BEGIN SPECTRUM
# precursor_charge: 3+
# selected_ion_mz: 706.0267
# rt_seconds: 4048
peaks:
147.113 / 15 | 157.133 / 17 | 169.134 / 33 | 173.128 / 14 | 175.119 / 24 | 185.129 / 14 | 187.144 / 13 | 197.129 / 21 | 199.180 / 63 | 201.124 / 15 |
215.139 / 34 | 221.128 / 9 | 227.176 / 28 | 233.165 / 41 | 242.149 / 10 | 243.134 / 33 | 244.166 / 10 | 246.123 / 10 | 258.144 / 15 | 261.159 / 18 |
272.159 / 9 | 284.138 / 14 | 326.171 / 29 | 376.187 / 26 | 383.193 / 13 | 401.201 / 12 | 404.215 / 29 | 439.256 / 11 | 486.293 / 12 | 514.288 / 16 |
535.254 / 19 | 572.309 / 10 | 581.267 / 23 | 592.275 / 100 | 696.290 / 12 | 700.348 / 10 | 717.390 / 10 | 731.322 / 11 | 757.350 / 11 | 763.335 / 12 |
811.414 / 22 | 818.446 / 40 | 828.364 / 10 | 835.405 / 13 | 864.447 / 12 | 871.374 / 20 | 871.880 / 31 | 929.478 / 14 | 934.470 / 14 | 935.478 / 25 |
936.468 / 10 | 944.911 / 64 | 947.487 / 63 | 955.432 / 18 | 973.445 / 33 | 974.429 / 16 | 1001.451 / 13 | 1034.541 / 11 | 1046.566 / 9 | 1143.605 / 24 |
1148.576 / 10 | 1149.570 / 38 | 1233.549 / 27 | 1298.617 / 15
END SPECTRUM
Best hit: IETGIAN(deam)TGDPVEIIGMGAEK (prob. 0.80); alternatively IETGIANTGDPVEIIGMGAEK selected as M+1 (prob. 0.05)
Neutral mass: 2115.058 Da
Ion assignments, assuming the first:
mz,ion
147.113,y1
157.133,internal-IA-CO
169.134,internal-PV-CO
185.129,internal-IA
197.129,internal-PV
199.180,internal-II-CO
215.139,a2
227.176,internal-II
242.149,internal-GIA
243.134,b2
258.144,y2-H2O
272.159,internal-TGI
326.171,b3-H2O
383.193,b4-H2O
401.201,b4
404.215,y4
439.256,internal-PVEI
486.293,a5
514.288,b5
535.254,y5
572.309,y11++
592.275,y6
700.348,b7
757.350,y15-H2O++
818.446,y8
929.478,y9-H2O
947.487,y9
955.432,b10-H2O
973.445,b10
1046.566,y10
1143.605,y11
1298.617,b13

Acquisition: Biological source: Maribacter sp. MAR_2009_72. Conditions of this sample: strain: MAR_2009_72 (DSM 29384); material: cells; medium: HaHa_100V with 0.3 g/L casamino acids; treatment: galactose; dose: 2 g/L; time: harvest at OD600 0.25. Cleaved with trypsin. Mass spectrometer Q Exactive HF, fragmentation HCD.